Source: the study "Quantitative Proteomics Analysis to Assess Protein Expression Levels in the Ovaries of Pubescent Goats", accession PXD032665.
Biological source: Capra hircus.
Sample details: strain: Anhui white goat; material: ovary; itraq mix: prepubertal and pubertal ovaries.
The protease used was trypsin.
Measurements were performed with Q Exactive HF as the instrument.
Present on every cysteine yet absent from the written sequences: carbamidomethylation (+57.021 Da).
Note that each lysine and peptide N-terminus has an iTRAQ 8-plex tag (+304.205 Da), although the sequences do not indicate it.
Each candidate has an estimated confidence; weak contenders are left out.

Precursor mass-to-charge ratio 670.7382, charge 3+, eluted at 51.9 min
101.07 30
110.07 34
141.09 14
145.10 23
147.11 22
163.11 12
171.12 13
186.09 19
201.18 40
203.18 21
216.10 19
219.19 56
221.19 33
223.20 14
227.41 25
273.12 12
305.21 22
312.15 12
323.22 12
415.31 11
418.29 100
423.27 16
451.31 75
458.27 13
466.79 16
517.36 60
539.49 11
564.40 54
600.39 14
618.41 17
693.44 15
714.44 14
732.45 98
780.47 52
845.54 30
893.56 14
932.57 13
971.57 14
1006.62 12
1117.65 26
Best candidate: LVTNLSGQLSELK [very strong]
Chemical formula: C75[13C]14H156N22[15N]2O27
Theoretical neutral mass: 2009.1982 Da
Error: -2.7 ppm
Share of listed intensity explained: 60%
Bond coverage: 11 of 12
Measured neutral mass: 2009.193 Da
Order not fixed by the main ion series: G7-Q8
Labelled peaks:
Imm-Q: 101.07
internal SGQ: 273.12
tag ion: 305.21
b1: 418.29
y1: 451.31
b2: 517.36
y2: 564.40
b3-H2O: 600.39
b3: 618.41
y3: 693.44
b4-H2O: 714.44
b4: 732.45
y4: 780.47
b5: 845.54
y5: 893.56
b6: 932.57
b7-H2O: 971.57
b8: 1117.65